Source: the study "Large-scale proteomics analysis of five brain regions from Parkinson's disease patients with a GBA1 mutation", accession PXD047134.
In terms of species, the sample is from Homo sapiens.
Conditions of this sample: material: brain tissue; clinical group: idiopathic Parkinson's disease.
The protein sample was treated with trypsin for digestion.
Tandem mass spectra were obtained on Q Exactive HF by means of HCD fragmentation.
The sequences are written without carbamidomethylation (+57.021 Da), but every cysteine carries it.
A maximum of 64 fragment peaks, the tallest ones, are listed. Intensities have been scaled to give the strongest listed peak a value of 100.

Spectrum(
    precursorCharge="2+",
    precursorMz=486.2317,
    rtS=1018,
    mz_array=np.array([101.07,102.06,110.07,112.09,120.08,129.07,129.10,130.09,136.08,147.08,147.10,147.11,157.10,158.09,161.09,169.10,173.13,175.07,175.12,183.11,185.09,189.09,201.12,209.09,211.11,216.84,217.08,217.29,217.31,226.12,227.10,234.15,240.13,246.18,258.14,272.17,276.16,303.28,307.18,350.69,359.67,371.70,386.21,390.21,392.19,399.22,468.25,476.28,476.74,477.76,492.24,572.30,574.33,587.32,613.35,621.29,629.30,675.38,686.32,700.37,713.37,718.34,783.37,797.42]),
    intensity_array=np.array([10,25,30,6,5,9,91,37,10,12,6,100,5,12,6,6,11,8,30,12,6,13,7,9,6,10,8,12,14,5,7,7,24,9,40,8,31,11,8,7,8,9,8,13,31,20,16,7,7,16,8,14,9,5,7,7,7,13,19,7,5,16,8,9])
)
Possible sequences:
1) TSPGGADGGPR - 99%
PTMs: none
Precursor mass error: +2.1 ppm
Matched intensity: 20%
Source protein: Dapper homolog 3 (DACT3, Q96B18)
Residues: 270-280
Order taken from the database: T1-S2, G5-D7
Peaks accounted for:
112.09  R-NH3 immonium
158.09  y1-NH3+
161.09  a2+
175.12  y1+
189.09  b2+
258.14  a3+
272.17  y2+
386.21  y4+
392.19  y9++
629.30  y7+
686.32  y8+
783.37  y9+